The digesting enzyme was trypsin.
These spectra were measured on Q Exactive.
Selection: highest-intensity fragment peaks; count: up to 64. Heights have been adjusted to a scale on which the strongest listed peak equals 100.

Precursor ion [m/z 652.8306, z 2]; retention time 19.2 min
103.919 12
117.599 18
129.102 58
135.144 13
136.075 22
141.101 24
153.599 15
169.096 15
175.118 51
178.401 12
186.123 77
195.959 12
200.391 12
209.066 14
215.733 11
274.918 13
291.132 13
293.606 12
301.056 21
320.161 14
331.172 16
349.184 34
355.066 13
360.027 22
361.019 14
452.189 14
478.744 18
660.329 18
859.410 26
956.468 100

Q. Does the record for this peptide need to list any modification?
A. No.

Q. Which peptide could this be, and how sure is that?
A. GKYPAQEEINR (0.99)

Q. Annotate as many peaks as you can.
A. 136.075 is Y immonium | 169.096 is b2-NH3 | 175.118 is y1 | 186.123 is b2 | 331.172 is b3-H2O | 349.184 is b3 | 478.744 is y8++ | 660.329 is y5 | 859.410 is y7 | 956.468 is y8

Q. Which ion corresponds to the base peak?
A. Ion y8 is the peak at m/z 956.468: the last 8 residues (PAQEEINR), charge 1+.

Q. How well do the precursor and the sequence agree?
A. Theory gives m/z 652.8333; the error is then -4.1 ppm.

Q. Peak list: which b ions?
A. b2 and b3.

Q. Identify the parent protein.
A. uroporphyrinogen-III C-methyltransferase (hemD, A0A0K2GBE6), residues 66 to 76.